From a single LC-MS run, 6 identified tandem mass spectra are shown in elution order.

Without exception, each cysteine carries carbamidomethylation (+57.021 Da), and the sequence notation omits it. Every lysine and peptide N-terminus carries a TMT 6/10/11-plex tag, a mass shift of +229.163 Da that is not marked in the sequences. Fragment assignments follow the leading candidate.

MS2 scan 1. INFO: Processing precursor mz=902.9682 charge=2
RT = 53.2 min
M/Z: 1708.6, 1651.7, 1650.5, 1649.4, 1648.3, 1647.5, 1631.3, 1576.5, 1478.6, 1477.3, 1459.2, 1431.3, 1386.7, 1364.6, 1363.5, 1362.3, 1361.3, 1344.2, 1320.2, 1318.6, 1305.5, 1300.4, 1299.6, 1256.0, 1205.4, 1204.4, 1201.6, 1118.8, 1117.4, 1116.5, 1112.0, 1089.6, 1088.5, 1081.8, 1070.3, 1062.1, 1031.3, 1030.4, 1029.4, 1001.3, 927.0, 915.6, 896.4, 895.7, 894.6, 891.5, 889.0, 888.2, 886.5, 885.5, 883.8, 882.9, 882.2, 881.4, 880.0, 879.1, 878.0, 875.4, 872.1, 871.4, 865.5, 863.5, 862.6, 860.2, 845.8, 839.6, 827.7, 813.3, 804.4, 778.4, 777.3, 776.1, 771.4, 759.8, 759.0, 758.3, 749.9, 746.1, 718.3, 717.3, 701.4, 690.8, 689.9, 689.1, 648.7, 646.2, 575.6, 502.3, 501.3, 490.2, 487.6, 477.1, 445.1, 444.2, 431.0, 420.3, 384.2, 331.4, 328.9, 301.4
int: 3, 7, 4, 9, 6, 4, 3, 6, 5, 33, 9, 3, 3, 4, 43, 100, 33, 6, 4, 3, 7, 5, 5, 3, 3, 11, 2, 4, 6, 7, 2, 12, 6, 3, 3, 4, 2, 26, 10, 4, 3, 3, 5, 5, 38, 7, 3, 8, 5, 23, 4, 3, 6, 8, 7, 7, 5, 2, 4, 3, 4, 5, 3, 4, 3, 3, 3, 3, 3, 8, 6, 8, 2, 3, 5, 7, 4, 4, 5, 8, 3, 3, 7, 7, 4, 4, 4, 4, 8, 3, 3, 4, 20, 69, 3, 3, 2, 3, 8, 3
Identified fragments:
  444.2 b2
  1361.3 y14
  445.1 b2 isotope
  1029.4 y10
  717.3 y7
  1116.5 y11
  758.3 b6-H2O
  689.1 b5
  1088.5 b9
  1001.3 b8
  804.4 y8
Best candidate: VN[Deamidated]GTSSPQSPLSTSGR (0.98)

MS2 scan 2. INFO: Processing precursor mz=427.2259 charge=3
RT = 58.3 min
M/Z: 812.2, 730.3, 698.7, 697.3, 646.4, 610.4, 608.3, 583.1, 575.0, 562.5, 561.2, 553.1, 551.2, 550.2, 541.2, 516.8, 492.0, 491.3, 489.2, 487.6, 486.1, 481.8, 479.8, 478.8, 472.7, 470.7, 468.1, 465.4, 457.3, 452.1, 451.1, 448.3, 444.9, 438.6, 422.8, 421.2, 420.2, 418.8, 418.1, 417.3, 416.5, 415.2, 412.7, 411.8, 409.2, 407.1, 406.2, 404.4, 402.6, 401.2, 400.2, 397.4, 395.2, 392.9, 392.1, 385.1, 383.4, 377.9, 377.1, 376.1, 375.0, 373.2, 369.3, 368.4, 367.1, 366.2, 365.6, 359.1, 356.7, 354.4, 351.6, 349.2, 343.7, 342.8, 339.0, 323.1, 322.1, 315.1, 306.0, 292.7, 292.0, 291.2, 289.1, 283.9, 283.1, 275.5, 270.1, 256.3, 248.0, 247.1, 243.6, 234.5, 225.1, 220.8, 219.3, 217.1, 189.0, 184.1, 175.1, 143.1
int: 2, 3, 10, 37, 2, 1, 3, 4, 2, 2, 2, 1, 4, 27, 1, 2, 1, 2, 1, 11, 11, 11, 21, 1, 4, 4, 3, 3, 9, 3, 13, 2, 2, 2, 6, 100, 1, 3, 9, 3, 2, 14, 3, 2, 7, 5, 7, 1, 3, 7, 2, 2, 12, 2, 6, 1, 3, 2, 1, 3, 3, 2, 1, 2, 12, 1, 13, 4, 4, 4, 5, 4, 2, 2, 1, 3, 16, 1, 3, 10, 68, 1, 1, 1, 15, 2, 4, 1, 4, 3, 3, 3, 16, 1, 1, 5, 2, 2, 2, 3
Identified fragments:
  421.2 p-H2O+++
  292.0 b3++
  697.3 y5
  550.2 y4
  479.8 b6++
  322.1 y2
  415.2 b5++
  451.1 y3
  365.6 b4++
  367.1 b1
  457.3 y7++
  551.2 y4 isotope
  349.2 y5++
  583.1 b3
  452.1 y3 isotope
  468.1 b2
  730.3 b4
Best candidate: HTN[Deamidated]FVEFR (0.99)

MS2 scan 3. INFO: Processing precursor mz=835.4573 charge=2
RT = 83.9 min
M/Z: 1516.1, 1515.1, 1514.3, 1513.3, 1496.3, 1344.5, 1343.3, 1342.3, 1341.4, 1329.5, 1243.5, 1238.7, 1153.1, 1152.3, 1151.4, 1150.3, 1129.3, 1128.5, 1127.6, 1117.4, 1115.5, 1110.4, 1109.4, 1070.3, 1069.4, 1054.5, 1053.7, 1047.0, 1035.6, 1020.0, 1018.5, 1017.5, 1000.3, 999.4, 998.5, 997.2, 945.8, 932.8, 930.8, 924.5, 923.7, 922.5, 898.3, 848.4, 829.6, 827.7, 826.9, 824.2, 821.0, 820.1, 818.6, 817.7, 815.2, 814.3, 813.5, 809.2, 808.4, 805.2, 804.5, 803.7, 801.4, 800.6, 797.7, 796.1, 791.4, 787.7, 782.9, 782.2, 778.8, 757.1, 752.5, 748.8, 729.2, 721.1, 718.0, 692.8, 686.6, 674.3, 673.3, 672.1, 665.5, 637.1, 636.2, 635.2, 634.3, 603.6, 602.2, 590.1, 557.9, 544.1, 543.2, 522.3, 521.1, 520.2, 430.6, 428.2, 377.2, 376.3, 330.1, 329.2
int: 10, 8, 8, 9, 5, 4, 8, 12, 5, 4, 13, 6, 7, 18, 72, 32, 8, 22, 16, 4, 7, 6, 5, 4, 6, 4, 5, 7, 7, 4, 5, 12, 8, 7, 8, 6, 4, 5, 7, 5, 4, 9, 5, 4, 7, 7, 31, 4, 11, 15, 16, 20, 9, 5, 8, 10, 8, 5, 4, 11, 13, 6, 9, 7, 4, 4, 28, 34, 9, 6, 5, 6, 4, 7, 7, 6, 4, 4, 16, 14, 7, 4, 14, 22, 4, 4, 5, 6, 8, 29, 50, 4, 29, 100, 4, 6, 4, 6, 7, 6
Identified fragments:
  520.2 y3
  543.2 b3
  1150.3 b8
  521.1 y3 isotope
  635.2 y4
  1127.6 y8
  672.1 b4
  1017.5 b7-H2O
  922.5 b6
  998.5 y7
  1035.6 b7
  376.3 y1
  428.2 b2
  1110.4 y8-NH3
  329.2 b1
  1109.4 y8-H2O
  1341.4 y10
  1018.5 b7-H2O isotope
  923.7 b6 isotope
Best candidate: VVDEYSLN[Deamidated]SGK (0.99)

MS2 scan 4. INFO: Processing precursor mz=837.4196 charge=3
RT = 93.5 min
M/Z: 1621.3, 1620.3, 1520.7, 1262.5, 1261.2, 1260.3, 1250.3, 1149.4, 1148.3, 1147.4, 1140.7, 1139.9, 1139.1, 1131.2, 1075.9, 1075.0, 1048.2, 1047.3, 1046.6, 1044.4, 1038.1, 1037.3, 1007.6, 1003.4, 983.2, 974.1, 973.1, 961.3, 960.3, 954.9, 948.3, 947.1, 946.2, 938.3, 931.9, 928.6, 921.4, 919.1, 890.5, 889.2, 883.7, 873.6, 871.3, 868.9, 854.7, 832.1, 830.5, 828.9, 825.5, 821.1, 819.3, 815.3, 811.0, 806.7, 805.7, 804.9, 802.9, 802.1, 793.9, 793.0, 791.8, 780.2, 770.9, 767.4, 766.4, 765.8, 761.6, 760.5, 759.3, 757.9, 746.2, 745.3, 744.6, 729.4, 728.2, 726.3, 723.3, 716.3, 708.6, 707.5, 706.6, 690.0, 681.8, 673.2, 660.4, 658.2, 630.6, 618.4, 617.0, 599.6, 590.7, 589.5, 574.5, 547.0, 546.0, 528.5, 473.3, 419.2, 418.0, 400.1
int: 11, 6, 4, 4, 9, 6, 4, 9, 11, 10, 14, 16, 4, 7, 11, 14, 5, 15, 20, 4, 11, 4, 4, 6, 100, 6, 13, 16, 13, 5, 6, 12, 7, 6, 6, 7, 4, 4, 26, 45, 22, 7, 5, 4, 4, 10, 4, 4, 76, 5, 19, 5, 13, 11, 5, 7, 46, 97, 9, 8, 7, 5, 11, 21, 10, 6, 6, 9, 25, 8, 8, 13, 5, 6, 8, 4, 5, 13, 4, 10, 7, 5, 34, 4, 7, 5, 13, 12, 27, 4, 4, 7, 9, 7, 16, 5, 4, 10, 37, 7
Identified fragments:
  802.1 b14-H2O++
  889.2 y9
  418.0 y4
  681.8 y14++
  617.0 y6
  759.3 b5
  1046.6 b19++
  961.3 b7
  1139.9 b21++
  546.0 y5
  1075.0 b20++
  745.3 y7
  630.6 b10++
  811.0 b14++
  960.3 y10
  947.1 b17++
  1148.3 y12
  1147.4 b9
  832.1 y17++ or y8
  419.2 y4 isotope
  766.4 b13-H2O++ or y16-NH3++
  1149.4 y12 isotope
  574.5 y12++ or b9++
  728.2 y7-NH3
  547.0 y5 isotope
  400.1 y4-H2O
  660.4 b4
  871.3 y9-H2O
Best candidate: M[Oxidation]VLAVSDGELTSTAGSQAQGEGR via the M+1 peak (0.99)

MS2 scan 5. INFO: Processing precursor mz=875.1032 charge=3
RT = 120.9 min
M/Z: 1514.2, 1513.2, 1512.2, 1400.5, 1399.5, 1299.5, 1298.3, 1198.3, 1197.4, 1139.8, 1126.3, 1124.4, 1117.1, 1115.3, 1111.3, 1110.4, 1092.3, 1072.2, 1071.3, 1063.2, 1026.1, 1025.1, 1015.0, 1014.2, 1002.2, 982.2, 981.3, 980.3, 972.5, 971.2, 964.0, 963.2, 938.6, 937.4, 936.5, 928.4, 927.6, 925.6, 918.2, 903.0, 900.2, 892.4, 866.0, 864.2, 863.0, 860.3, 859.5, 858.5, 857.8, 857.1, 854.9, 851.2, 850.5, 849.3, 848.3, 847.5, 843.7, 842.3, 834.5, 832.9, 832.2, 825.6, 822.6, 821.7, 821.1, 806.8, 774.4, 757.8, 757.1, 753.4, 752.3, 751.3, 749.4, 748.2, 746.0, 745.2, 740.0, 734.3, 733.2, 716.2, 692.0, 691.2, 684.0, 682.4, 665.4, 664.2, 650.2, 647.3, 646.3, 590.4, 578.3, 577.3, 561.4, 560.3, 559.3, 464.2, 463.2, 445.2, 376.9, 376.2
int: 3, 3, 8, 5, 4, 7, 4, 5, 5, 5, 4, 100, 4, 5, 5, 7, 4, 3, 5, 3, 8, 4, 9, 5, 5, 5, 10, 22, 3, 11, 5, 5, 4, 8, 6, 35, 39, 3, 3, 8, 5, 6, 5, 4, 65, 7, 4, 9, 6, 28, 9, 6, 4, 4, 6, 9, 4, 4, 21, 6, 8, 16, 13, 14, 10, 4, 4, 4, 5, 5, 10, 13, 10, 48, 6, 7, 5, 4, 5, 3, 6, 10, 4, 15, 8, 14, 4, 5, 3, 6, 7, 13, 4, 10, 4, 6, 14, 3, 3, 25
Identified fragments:
  1124.4 b19++
  863.0 b14-H2O++
  927.6 b15-H2O++
  376.2 y1
  980.3 b16++
  463.2 y2
  664.2 y4
  821.7 b13++
  751.3 y5
  577.3 y3
  560.3 y3-NH3
  691.2 b11-H2O++
  665.4 y4 isotope
  937.4 y15++
  1110.4 y8
  578.3 y3 isotope
  860.3 b6-H2O
  1111.3 y8 isotope
  647.3 y4-NH3
  559.3 y3-H2O
  1399.5 b11
  561.4 y3-NH3 isotope
  445.2 y2-H2O
  646.3 y4-H2O
Best candidate: GLDYAEM[Oxidation]TATTLETESSNSK via the M+1 peak (0.99)

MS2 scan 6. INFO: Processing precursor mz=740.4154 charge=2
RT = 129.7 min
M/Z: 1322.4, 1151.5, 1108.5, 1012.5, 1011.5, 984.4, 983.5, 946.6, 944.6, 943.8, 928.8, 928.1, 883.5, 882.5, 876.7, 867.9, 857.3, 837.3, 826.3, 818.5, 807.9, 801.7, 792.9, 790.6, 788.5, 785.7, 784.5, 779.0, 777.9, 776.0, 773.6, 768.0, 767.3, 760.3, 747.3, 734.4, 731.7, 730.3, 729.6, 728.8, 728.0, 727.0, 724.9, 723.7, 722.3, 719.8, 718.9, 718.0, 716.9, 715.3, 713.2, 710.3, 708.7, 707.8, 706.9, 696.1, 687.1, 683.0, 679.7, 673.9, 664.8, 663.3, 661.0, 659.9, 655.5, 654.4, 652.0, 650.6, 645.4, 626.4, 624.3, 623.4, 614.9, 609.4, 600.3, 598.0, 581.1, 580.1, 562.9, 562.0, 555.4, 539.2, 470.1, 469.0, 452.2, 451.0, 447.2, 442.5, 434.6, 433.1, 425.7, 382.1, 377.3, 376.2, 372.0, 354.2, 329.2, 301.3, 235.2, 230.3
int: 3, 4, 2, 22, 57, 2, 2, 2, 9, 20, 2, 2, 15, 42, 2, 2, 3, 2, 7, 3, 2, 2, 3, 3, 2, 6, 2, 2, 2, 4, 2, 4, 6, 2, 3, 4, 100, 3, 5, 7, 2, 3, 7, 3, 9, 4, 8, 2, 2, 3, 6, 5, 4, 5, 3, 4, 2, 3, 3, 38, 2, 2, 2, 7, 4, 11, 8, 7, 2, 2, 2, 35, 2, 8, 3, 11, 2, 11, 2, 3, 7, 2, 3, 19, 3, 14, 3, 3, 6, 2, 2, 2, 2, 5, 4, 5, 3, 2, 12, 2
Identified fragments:
  731.7 p-H2O++
  1011.5 b7
  882.5 b6
  673.9 b10++
  623.4 b9++
  1012.5 b7 isotope
  469.0 y4
  883.5 b6 isotope
  451.0 y4-H2O
  235.2 y2
  580.1 y5-H2O
  654.4 b4
  598.0 y5
  555.4 b3
  826.3 y7
  713.2 y6
  372.0 y3
  1151.5 y10
  655.5 b4 isotope
  329.2 b1
  470.1 y4 isotope
  1108.5 b8
  581.1 y5-H2O isotope
Best candidate: VLLVIDEPHTD (0.99)

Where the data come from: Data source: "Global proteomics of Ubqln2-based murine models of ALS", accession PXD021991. The study covers Homo sapiens and Mus musculus. The study asks how loss or mutation of the proteasome shuttle UBQLN2, linked to familial ALS/FTD, changes the proteome of mouse neural tissue. This dataset is one TMT10-plex of hippocampus from Ubqln2 knockout and wild-type littermate male mice. It was split into 12 high-pH reversed-phase fractions, each analysed by SPS-MS3. Urea lysis, reduction/alkylation, methanol-chloroform precipitation, LysC/trypsin digestion, TMT10-plex labelling, basic-pH reversed-phase fractionation (12 fractions), nanoLC C18 with SPS-MS3 on an Orbitrap Fusion. Sample details: material: hippocampus; tmt channels: Ubqln2 knockout and wild type littermates mixed; method: TMT10-plex SPS-MS3, Orbitrap Fusion; fraction: 12. Digested with trypsin. Fragmentation method: CID. Fragment masses are of low resolution, good to about 0.5 m/z.